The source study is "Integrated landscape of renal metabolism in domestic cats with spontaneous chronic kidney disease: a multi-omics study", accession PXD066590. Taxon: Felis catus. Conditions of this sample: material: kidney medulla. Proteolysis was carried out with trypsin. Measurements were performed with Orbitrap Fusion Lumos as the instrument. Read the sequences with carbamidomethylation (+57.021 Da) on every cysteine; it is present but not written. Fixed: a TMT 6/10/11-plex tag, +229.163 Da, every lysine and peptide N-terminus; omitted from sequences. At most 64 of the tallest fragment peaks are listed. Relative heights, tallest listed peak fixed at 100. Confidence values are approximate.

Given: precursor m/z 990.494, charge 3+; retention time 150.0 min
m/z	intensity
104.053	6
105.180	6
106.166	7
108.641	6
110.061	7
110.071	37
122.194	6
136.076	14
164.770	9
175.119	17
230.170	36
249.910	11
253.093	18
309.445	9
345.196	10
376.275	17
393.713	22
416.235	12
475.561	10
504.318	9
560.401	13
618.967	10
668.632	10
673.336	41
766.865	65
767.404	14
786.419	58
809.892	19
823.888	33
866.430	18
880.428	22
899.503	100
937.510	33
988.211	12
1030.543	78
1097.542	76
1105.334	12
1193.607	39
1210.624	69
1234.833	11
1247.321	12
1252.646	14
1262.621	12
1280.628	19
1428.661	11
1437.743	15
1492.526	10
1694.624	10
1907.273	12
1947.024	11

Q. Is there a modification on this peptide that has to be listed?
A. No, none to report.

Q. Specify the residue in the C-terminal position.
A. That is arginine (R).

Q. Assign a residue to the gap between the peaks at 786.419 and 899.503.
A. The spacing of 113.084 matches leucine or isoleucine (L/I), whose residue mass is 113.084.

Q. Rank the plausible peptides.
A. ADQELLMYSHDNIICGITSVAFSR - very high, 99%

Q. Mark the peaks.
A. 899.503 [b6] | 1030.543 [b7] | 1097.542 [y10] | 1210.624 [y11] | 766.865 [b11 2+] | 786.419 [b5] | 673.336 [b4] | 1193.607 [b8] | 110.071 [immonium H] | 230.170 [whole tag] | 937.510 [y9] | 823.888 [b12 2+] | 880.428 [b13 2+] | 1280.628 [b9] | 253.093 [internal HD] | 175.119 [y1] | 1437.743 [y13] | 767.404 [y7] | 1252.646 [a9] | 136.076 [immonium Y] | 1262.621 [b9-H2O] | 416.235 [b2] | 104.053 [immonium M]

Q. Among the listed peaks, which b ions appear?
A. b2, b4, b5, b6, b7, b8, b9, b11, b12 and b13.